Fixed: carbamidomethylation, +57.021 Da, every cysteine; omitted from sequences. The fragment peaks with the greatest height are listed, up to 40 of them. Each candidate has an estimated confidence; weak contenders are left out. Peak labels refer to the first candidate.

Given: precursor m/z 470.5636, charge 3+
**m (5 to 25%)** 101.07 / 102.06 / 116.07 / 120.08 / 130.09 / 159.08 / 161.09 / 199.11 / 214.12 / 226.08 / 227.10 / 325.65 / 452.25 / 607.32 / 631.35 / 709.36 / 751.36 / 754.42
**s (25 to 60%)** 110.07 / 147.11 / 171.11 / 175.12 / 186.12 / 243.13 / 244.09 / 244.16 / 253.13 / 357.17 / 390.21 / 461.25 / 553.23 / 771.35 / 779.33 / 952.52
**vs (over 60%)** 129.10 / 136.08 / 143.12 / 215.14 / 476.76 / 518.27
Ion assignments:
y6: 518.27
y4: 390.21
b6: 553.23
internal DGA: 244.09
y5: 461.25
b8: 779.33
y1: 175.12
immonium H: 110.07
y7: 631.35
immonium E: 102.06
b7²⁺: 325.65
Interpretation: ATHDGAPELGAGGTR, 99%
Mods: none
Molecular formula: C57H92N20O22
Theoretical neutral mass: 1408.6695 Da
Mass error: -0.4 ppm
Bond coverage: 7 of 14
From protein: Haloacid dehalogenase-like hydrolase domain-containing 5 (HDHD5, Q9BXW7)
Species: Homo sapiens
Measured neutral mass: 1408.669 Da
Order taken from the database: A1-A6, G12-T14

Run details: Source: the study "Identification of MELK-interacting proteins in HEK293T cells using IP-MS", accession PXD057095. The sample was prepared from Homo sapiens. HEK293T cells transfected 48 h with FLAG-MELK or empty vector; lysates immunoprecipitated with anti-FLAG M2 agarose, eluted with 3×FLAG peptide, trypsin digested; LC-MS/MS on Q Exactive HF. Digestion enzyme: trypsin. Spectra were acquired by HCD fragmentation; the instrument was Q Exactive HF.